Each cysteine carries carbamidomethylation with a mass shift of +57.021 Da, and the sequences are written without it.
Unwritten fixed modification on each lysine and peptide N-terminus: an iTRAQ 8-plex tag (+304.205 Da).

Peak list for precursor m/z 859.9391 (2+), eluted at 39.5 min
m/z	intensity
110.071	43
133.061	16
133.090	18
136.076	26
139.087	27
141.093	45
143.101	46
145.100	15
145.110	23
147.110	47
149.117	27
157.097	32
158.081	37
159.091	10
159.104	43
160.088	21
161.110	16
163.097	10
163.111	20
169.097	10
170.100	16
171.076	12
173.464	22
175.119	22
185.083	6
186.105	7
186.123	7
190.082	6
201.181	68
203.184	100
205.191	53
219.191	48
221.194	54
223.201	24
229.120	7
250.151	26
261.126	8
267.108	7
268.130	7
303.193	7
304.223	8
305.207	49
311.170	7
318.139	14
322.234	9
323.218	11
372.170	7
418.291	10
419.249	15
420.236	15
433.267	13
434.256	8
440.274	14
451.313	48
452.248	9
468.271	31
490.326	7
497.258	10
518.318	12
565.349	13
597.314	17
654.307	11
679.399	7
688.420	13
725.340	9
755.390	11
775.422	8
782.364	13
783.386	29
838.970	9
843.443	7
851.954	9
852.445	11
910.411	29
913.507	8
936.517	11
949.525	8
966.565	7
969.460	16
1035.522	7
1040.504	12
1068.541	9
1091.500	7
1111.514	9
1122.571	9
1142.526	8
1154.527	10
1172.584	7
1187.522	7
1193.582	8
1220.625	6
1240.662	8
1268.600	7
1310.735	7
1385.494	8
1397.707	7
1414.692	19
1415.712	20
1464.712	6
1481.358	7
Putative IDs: {"YEGEWANNK": "highly likely"}
PTMs: only the fixed ones | Elemental formula: C63[13C]14H115N19[15N]2O23 | Theoretical neutral mass: 1717.8885 Da | Error: -14.5 ppm | Backbone bonds with an ion: 7 of 8 | Measured neutral mass: 1717.864 Da | Order taken from the database: G3-E4
Assigned peaks:
y1 451.313
b1 468.271
b4 783.386
immonium Y 136.076
b2 597.314
b5 969.460
a1 440.274
y2 565.349
b6 1040.504
y5 936.517
b7 1154.527
immonium W 159.091
y7 1122.571
b8 1268.600
y3 679.399

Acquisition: Material from Sus scrofa domesticus was analysed. Sample details: run type: fraction series; strain: Duroc x Landrace x Large White crossbred; material: longissimus dorsi skeletal muscle; multiplexed diets: control (1.31% lysine), lysine deficiency (0.83% lysine), lysine rescue, pooled reference; fraction: 8. Digestion was done with trypsin. How were the spectra acquired? On Orbitrap Fusion, using HCD.